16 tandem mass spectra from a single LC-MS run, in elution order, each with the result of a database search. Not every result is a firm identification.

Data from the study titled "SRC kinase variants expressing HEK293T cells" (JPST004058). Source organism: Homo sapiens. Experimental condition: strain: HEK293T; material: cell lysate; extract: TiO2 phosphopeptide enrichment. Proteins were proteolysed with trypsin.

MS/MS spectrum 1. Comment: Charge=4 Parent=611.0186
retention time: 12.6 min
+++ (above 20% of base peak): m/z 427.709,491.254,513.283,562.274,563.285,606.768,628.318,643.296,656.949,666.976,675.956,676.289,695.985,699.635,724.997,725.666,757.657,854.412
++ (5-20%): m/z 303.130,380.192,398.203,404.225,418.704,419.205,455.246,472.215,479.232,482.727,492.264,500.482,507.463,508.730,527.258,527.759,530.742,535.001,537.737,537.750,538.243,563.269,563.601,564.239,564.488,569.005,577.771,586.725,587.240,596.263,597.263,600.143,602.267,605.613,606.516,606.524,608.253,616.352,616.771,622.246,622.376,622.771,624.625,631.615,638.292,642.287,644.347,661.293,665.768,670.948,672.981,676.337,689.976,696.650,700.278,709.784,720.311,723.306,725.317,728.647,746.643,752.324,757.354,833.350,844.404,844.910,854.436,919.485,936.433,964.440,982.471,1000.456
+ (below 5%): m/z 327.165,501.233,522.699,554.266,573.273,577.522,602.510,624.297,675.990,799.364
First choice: GLSSAGGGS[Phospho]PHREDAQPEHSASAR (0.75); alternatively GLS[Phospho]SAGGGSPHREDAQPEHSASAR (0.10); alternatively GLSS[Phospho]AGGGSPHREDAQPEHSASAR (0.10)
Source protein: Transcription factor IIIB 90 kDa subunit (BRF1, Q92994)
Observed mass: 2440.045 Da
Annotation (top candidate):
303.13,int(SSAG)
327.17,b4-H2O
398.20,b5-H2O
404.23,y4
418.70,y8-H2O^2
427.71,y8^2
472.22,int(REDA)
491.25,y5
527.26,y10^2
527.76,y10^2 isotope
563.27,y15^3
563.60,y15^3 isotope
564.24,b12-NH3^2
606.52,prec-H2O^4
606.77,prec-NH3^4
628.32,y6
656.95,y18^3
675.96,y19^3
676.29,y19^3 isotope
699.64,y20^3
728.65,y21^3
757.35,y7
757.66,y22^3
844.40,y15^2
844.91,y15^2 isotope
854.41,y8
964.44,y19-H3PO4^2
982.47,y9

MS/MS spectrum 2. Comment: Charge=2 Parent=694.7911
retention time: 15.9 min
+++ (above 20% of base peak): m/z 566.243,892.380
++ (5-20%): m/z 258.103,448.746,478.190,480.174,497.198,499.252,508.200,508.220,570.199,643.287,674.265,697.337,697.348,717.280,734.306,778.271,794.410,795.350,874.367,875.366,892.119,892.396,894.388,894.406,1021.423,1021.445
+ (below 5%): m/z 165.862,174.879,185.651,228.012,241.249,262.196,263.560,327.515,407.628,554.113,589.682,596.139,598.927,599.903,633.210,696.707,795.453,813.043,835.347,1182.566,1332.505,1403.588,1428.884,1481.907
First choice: [Gln->pyro-Glu]-QQQEPTGEPS[Phospho]PK (0.90)
Source protein: High mobility group protein HMGI-C (HMGA2, P52926)
Observed mass: 1387.568 Da
Annotation:
480.17,b4-NH3
497.20,b4
508.22,y4
566.24,y10-H2O^2
697.35,y7-H3PO4
734.31,b7-H2O
794.41,y8-H3PO4
874.37,y8-H2O
875.37,y8-NH3
892.38,y8
1021.42,y9

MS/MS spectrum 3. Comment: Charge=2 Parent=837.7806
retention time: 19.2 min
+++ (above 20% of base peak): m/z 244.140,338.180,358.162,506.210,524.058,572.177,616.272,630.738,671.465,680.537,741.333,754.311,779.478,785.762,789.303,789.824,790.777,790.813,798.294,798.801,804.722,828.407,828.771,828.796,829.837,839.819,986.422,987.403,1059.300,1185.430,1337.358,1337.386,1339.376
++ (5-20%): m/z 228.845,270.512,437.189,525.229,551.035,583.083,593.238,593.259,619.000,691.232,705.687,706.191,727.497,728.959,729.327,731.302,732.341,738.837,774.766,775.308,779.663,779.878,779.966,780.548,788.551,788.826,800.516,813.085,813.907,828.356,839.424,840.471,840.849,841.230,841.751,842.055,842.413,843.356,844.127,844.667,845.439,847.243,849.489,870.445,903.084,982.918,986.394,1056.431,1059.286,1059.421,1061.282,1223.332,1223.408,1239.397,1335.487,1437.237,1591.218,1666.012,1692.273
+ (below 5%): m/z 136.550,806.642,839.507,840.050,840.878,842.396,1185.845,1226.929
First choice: GY[Phospho]DRY[Phospho]EDYDYR (0.90)
Source protein: Transformer-2 protein homolog alpha (TRA2A, Q13595)
Observed mass: 1673.547 Da
Annotation:
338.18,y2
572.18,b4
616.27,y4
731.30,y5
828.77,prec-H2O^2
1059.29,b7
1337.39,b9

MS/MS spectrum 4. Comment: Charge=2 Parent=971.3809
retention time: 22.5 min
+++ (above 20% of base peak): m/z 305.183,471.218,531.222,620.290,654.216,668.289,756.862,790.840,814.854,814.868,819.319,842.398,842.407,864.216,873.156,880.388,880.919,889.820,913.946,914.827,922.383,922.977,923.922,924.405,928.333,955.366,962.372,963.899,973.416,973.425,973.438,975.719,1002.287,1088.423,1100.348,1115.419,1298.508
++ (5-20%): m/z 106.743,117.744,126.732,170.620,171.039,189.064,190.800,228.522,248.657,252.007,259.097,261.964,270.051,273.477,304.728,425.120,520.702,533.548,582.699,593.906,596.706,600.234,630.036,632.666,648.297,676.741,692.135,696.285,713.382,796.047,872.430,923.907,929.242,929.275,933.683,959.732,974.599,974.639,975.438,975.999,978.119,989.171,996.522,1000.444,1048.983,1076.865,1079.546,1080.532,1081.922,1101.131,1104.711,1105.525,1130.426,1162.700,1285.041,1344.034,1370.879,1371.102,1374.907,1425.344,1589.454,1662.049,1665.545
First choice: YT[Phospho]EFY[Phospho]HVPTHSDASK (0.45); alternatively Y[Phospho]TEFY[Phospho]HVPTHSDASK (0.15); alternatively anything else (0.40)
Observed mass: 1940.747 Da
Annotation (top candidate):
305.18,y3
842.40,y8
864.22,b5
922.38,prec-H3PO4^2
962.37,prec-H2O^2
1100.35,b7

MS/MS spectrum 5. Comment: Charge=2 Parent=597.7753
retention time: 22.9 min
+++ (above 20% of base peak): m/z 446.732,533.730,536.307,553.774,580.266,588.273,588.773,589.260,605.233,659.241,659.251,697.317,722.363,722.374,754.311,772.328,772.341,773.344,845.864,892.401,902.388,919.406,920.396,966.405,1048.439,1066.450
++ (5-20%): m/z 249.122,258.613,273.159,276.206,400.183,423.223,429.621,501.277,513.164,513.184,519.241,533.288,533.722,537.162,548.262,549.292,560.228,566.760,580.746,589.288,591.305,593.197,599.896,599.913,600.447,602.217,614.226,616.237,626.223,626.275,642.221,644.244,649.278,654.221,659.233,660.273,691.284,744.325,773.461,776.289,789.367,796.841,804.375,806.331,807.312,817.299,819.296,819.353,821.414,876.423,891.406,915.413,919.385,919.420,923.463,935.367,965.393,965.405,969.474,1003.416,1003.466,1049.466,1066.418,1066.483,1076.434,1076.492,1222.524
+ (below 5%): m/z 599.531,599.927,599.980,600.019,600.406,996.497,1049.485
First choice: KTY[Phospho]GEIFEK (0.99)
Source protein: NADH dehydrogenase [ubiquinone] 1 subunit C2 (NDUFC2, O95298)
Observed mass: 1193.536 Da
Annotation:
423.22,y3
513.18,b4-NH3
519.24,int(EIFE)
533.73,y8^2
536.31,y4
588.77,prec-H2O^2
589.26,prec-NH3^2
642.22,b5-NH3
659.24,b5
722.37,y6
754.31,b6-H2O
772.33,b6
891.41,a7
919.41,b7
965.41,y7
1048.44,b8
1066.45,y8

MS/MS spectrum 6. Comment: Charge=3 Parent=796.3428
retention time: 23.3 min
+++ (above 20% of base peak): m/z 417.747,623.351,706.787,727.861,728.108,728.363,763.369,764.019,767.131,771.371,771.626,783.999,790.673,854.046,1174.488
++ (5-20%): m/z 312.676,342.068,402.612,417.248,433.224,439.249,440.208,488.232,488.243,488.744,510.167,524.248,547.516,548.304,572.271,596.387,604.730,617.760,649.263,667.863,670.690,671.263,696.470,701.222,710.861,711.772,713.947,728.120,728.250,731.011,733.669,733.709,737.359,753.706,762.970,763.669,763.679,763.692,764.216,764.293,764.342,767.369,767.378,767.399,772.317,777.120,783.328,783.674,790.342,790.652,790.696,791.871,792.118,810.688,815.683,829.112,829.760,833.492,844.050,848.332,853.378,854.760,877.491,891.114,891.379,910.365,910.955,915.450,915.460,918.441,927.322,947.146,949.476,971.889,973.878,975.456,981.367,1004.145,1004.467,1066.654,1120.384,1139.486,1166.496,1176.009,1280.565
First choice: KPESPY[Phospho]GNLC[Carbamidomethyl]DAPDS[Phospho]PRPVK (0.55); alternatively anything else (0.45)
Observed mass: 2386.007 Da
Annotation:
439.25,y8-H3PO4^2
488.23,y8^2
572.27,y10-H2O^2
596.39,y5
671.26,b11^2
706.79,b12^2
763.68,prec-H3PO4^3
764.29,b6-H2O
790.34,prec-H2O^3
790.67,prec-NH3^3
877.49,y8-H3PO4
975.46,y8

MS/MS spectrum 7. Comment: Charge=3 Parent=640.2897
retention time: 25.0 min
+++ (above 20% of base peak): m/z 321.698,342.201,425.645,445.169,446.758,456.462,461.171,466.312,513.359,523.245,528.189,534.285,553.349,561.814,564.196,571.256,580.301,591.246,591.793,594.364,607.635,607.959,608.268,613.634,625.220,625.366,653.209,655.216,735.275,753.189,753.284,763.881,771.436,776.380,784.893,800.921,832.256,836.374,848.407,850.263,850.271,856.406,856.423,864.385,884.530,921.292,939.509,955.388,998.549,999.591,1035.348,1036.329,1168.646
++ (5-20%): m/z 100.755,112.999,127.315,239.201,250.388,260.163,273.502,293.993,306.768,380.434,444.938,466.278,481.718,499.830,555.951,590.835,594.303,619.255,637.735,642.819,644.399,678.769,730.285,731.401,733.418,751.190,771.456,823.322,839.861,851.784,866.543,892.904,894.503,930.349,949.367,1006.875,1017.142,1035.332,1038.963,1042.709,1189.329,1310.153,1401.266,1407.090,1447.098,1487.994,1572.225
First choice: HDDS[Phospho]SEVANIEERPIK (0.60); alternatively HDDSS[Phospho]EVANIEERPIK (0.40)
Source protein: Centrosomal P4.1-associated protein (CPAP, Q9HC77)
Observed mass: 1917.847 Da
Annotation (top candidate):
321.70,y5^2
513.36,y4
607.64,prec-H3PO4^3
625.37,y5-NH3
653.21,b6-H3PO4
751.19,b6
771.44,y6
776.38,y13^2
784.89,y14-H3PO4^2
823.32,b8-H3PO4
832.26,b7-H2O
850.26,b7
884.53,y7
921.29,b8
998.55,y8
1035.35,b9
1168.65,y10

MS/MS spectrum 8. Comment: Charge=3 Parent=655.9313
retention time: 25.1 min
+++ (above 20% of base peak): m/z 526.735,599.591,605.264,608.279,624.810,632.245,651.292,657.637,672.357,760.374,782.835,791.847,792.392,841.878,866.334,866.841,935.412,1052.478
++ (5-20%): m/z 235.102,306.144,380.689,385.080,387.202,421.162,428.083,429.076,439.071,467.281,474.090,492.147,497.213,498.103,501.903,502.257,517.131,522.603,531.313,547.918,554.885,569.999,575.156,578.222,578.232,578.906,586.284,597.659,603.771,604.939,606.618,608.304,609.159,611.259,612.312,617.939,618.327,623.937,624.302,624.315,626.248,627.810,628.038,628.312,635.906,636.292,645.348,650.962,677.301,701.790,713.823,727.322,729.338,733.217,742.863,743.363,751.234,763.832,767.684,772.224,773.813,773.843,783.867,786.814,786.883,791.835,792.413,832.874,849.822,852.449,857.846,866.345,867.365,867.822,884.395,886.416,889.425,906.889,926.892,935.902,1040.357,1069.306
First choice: AYADSY[Phospho]YYEDGGMKPR (0.95)
Source protein: Coiled-coil domain-containing protein 50 (CCDC50, Q8IVM0)
Observed mass: 1964.772 Da
Annotation:
306.14,b3
380.69,y7^2
526.74,y9^2
531.31,y4
608.28,y10^2
628.31,y6-NH3
632.25,y15^3
645.35,y6
733.22,b6-H2O
743.36,y7-NH3
751.23,b6
760.37,y7
866.33,y14^2
889.43,y8
1052.48,y9

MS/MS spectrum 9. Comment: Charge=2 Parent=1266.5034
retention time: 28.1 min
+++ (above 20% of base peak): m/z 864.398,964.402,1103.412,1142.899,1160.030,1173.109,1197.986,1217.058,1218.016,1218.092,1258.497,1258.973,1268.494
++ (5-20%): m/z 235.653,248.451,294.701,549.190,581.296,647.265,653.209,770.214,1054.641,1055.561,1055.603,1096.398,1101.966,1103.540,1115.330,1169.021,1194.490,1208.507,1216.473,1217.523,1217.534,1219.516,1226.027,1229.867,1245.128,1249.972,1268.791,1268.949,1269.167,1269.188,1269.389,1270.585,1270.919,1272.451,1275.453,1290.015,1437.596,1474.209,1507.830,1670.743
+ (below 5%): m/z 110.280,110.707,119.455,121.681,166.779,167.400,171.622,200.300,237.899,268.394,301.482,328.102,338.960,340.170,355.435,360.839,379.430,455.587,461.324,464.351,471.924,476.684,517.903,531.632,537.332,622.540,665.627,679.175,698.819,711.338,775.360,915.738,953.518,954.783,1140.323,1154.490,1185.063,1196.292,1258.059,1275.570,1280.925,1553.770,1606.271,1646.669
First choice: MAETVDTSEMVNGATEQRTS[Phospho]S[Phospho]K (0.25); alternatively MAETVDTSEMVNGATEQRT[Phospho]SS[Phospho]K (0.15); alternatively MAETVDTSEMVNGAT[Phospho]EQRTSS[Phospho]K (0.10); alternatively MAETVDTSEMVNGATEQRT[Phospho]S[Phospho]SK (0.05); alternatively anything else (0.45)
Observed mass: 2530.992 Da
Annotation (top candidate):
647.27,b6
1096.40,y8
1194.49,b11
1217.52,prec-H3PO4^2

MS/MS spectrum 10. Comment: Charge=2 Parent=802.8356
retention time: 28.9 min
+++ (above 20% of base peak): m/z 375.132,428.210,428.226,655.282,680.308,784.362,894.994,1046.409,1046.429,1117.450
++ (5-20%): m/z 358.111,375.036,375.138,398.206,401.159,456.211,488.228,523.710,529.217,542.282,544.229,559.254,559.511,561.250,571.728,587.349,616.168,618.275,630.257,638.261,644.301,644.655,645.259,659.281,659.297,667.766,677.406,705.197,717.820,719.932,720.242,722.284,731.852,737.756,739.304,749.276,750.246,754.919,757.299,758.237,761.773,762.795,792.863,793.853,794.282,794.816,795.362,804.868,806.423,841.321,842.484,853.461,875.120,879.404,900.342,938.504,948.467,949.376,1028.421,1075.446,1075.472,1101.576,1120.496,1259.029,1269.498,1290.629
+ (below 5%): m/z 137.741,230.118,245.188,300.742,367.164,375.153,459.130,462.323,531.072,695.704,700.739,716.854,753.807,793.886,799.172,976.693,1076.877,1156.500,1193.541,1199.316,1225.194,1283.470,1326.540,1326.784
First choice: MDQIAPESDY[Phospho]SLR (0.90)
Source protein: MORC family CW-type zinc finger protein 3 (MORC3, Q14149)
Observed mass: 1603.657 Da
Annotation:
358.11,b3-NH3
375.13,b3
523.71,y8^2
559.25,b5
618.28,y4
949.38,y7
1028.42,y8-H2O
1046.43,y8
1117.45,y9

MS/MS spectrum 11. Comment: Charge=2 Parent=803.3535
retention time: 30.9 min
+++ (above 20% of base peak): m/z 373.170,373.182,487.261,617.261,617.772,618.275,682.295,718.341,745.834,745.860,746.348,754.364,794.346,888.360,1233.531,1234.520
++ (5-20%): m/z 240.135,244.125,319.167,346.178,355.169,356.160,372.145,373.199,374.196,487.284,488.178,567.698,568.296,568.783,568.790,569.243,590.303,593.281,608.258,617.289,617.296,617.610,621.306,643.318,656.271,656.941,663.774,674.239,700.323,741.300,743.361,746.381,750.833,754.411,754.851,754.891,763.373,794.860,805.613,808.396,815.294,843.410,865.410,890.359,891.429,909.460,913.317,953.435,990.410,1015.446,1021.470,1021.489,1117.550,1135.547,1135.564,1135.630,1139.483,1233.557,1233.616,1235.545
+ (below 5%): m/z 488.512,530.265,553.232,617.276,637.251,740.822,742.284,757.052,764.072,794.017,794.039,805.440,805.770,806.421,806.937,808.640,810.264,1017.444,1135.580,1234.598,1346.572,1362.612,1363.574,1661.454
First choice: DKEPFTFSS[Phospho]PASGR (0.80); alternatively DKEPFTFS[Phospho]SPASGR (0.20)
Source protein: Transcription initiation factor TFIID subunit 2 (TAF2, Q6P1X5)
Observed mass: 1604.692 Da
Annotation (top candidate):
244.13,b2
319.17,y3
346.18,int(PFT)
373.17,b3
373.18,y4-NH3
487.26,y5
608.26,y11-H2O^2
617.26,y11^2
617.30,b5
643.32,y7-H3PO4
700.32,b6-H2O
718.34,b6
741.30,y7
745.83,y13^2
754.36,prec-H3PO4^2
794.35,prec-H2O^2
865.41,b7
888.36,y8
891.43,y9-H3PO4
1021.47,b9-H3PO4
1135.55,y11-H3PO4
1233.53,y11

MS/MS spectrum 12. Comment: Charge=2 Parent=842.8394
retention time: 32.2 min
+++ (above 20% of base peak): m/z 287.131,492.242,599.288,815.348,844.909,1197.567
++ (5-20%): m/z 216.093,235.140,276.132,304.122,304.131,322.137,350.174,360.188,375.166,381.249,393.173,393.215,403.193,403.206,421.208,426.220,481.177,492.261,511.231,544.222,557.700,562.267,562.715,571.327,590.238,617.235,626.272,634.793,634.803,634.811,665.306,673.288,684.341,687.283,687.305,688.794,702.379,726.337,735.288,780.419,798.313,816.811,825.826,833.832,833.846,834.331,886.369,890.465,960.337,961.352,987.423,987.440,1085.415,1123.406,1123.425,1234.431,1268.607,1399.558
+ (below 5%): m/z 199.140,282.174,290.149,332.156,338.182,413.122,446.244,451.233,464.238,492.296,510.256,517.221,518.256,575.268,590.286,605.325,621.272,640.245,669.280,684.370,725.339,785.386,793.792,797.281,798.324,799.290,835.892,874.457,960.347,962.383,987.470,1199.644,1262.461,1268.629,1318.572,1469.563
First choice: SQAFQYYY[Phospho]ESYR (0.65); alternatively SQAFQYYYESY[Phospho]R (0.15); alternatively anything else (0.20)
Source protein: Intraflagellar transport protein 88 homolog (IFT88, Q13099)
Observed mass: 1683.664 Da
Annotation (top candidate):
216.09,b2
287.13,b3
338.18,y2
562.27,b5
617.24,y8-H2O^2
725.34,b6
735.29,y10^2
797.28,y5
833.83,prec-H2O^2
834.33,prec-NH3^2
960.35,y6
1123.41,y7
1234.43,y8-NH3
1469.56,y10

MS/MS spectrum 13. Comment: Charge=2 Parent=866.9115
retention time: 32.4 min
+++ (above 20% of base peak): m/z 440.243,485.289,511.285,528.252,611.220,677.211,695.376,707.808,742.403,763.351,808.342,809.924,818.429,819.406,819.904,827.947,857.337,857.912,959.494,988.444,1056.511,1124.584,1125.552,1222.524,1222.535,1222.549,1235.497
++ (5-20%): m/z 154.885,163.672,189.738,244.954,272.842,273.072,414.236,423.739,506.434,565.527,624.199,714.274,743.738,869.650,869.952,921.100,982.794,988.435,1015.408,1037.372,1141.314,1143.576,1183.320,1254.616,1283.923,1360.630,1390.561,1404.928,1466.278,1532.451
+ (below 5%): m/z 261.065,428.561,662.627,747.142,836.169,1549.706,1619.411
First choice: APQTLPSPEADALAGS[Phospho]K (0.60); alternatively anything else (0.40)
Observed mass: 1731.808 Da
Annotation:
511.29,b5
695.38,b7
857.91,prec-H2O^2
1222.54,y12

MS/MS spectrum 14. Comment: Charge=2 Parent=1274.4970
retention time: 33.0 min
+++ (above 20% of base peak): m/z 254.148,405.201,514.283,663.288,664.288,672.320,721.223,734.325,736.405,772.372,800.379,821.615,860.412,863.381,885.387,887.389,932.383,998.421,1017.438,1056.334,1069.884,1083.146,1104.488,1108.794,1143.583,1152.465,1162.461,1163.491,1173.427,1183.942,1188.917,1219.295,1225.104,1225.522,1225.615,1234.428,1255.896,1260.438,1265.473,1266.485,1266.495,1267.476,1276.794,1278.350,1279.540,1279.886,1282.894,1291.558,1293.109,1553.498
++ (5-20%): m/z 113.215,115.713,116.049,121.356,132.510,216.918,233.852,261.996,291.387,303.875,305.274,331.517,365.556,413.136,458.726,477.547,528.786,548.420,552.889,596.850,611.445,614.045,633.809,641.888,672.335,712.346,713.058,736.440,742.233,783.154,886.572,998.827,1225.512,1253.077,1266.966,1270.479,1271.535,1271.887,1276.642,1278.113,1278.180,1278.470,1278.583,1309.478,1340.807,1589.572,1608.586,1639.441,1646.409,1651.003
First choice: LADLEEESESWDNS[Phospho]EAEEEEK (0.75); alternatively LADLEEESES[Phospho]WDNSEAEEEEK (0.10); alternatively anything else (0.15)
Source protein: Folliculin (FLCN, Q8NFG4)
Observed mass: 2546.979 Da
Annotation (top candidate):
405.20,y3
663.29,y5
734.33,y6
800.38,b7
932.38,y8-H3PO4
1173.43,y19-H2O^2
1225.51,prec-H3PO4^2

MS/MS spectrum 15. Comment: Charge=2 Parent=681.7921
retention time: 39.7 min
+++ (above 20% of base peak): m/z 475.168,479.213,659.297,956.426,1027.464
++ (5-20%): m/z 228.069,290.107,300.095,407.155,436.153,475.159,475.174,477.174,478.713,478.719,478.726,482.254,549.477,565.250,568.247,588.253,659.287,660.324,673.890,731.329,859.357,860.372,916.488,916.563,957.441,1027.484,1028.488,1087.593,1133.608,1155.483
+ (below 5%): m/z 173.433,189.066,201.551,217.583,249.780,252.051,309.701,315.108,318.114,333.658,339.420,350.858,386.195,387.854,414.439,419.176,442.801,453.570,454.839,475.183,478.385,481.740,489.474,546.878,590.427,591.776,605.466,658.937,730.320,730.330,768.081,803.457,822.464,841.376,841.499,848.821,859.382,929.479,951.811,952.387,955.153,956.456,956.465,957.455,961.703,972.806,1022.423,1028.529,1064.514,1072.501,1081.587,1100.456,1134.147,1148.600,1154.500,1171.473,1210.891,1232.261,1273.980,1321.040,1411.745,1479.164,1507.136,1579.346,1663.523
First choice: YVLC[Carbamidomethyl]ASDFVC[Carbamidomethyl]E (0.60); alternatively anything else (0.40)
Observed mass: 1361.570 Da
Annotation:
407.16,y3
956.43,b8
1100.46,y9

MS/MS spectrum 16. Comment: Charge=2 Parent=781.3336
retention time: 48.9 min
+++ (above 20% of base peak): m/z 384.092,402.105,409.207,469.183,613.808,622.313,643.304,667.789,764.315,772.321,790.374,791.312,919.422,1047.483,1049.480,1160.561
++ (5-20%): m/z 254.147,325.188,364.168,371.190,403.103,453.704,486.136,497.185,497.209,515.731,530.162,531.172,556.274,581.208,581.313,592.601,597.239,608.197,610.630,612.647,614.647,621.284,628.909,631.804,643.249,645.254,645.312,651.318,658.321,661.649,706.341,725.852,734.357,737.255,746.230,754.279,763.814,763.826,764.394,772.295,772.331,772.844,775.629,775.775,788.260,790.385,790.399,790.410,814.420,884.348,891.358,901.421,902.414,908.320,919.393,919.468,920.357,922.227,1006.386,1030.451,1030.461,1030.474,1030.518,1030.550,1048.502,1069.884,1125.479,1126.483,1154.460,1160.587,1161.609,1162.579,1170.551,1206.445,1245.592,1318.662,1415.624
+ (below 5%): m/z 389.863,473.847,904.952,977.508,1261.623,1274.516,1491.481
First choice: Y[Phospho]GTLQEFSFFDK (0.99)
Source protein: Paired amphipathic helix protein Sin3b (SIN3B, O75182)
Observed mass: 1560.653 Da
Annotation:
371.19,int(LQE)
384.09,b3-H2O
402.11,b3
409.21,y3
497.19,b4-H2O
515.73,y8-NH3^2
556.27,y4
622.31,y10-H2O^2
643.25,b5
643.30,y5
651.32,y11-NH3^2
754.28,b6-H2O
772.30,b6
772.33,prec-H2O^2
790.37,y6
901.42,y7-H2O
919.42,y7
1006.39,b8
1030.45,y8-NH3
1047.48,y8
1160.56,y9
1261.62,y10